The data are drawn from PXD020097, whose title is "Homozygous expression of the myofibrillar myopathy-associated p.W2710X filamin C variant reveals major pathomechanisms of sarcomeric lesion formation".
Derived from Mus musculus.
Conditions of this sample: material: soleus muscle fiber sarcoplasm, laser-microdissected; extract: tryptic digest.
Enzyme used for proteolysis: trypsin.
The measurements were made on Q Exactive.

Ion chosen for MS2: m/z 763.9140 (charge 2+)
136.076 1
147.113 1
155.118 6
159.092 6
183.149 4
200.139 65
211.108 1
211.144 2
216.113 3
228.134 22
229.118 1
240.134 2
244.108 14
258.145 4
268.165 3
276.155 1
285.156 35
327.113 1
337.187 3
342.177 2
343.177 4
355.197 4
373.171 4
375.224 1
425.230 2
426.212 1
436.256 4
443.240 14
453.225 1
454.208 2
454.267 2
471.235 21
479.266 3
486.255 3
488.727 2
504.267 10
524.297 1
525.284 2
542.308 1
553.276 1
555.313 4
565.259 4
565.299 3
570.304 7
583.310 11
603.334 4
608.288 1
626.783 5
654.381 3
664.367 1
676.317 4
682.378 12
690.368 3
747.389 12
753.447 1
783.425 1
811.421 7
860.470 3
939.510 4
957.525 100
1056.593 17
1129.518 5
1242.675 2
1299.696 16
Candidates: {"[Carbamidomethyl]-GIGWVPIGSVEVEK": "uncertain, 60%", "other": "uncertain, 40%"}
Measured neutral mass: 1525.813 Da
Explained peaks: 147.11 y1, 159.09 imm. W, 183.15 int(PI-CO), 200.14 a2, 211.11 int(VE-H2O), 211.14 int(PI), 216.11 int(GW-CO), 228.13 b2, 229.12 int(VE), 244.11 int(GW), 258.15 y2-H2O, 268.17 int(PIG), 276.16 y2, 285.16 b3, 343.18 int(GWV), 355.20 int(PIGS), 373.17 int(GSVE), 375.22 y3, 443.24 a4, 453.23 b4-H2O, 454.27 int(PIGSV), 471.24 b4, 479.27 y9^2+, 486.26 y4-H2O, 504.27 y4, 542.31 a5, 570.30 b5, 583.31 int(PIGSVE), 603.33 y5, 690.37 y6, 747.39 y7, 860.47 y8, 939.51 y9-H2O, 957.53 y9, 1056.59 y10, 1242.68 y11, 1299.70 y12